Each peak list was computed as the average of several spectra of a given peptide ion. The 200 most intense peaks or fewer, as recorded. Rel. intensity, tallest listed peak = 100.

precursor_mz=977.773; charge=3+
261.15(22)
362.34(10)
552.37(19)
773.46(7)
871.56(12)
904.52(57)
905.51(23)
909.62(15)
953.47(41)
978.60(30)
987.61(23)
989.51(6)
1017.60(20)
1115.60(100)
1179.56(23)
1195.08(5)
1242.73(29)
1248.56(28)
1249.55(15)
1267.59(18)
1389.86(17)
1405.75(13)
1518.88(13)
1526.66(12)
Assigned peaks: 1115.60 is y19++; 904.52 is y8; 953.47 is b9; 1242.73 is y11; 1248.56 is b12-H2O; 905.51 is y8 iso1; 1179.56 is b11; 1017.60 is y9; 1249.55 is b12-H2O iso1; 909.62 is b16++; 1405.75 is y12; 1526.66 is b14; 773.46 is y7-NH3; 989.51 is y17++
Top candidate: SGPELC(cam)GHDPESPYYQPLNPC(cam)ISGTR - very likely, 90%
Bond coverage: 8 of 25 | Order taken from the database: S1-G7, H8-D9, P10-E11, S12-Y14, N19-R26

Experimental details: organism=Zea mays. Ion dissociation was performed by HCD. Fragment tolerance: 0.5 m/z.